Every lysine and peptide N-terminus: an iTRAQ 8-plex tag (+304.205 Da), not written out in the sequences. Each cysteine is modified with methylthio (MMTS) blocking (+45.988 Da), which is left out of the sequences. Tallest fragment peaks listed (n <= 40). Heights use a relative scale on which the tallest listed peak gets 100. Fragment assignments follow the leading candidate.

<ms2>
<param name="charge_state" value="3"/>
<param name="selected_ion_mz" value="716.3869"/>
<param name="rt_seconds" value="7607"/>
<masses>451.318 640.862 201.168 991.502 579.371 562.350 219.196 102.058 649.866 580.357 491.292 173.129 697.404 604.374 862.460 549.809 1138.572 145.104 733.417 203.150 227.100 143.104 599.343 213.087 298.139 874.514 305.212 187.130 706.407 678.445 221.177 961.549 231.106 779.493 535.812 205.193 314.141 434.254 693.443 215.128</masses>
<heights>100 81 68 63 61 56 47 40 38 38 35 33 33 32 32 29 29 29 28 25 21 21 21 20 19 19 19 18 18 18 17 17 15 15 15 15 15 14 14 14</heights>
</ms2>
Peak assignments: y1 = 451.32, y2 = 579.37, y3 = 678.45, y4 = 779.49, b1 = 491.29, b2 = 604.37, b3 = 733.42, b4 = 862.46, b5 = 991.50, b6 = 1138.57, y2-17 = 562.35, cleaved tag = 305.21
Ranked matches:
* WLEEEFTETVQK (confident, 99%)
Elemental formula: C84[13C]14H151N21[15N]2O30
Theoretical neutral mass: 2146.1408 Da
Error: -0.9 ppm
Intensity explained: 39%
Cleavages seen: 10 of 11
Measured neutral mass: 2146.139 Da

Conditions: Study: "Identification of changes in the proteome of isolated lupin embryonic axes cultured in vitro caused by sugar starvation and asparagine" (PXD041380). Species in the dataset: Lupinus albus and Lupinus mutabilis. Protease: trypsin. Instrument for these spectra: Q Exactive.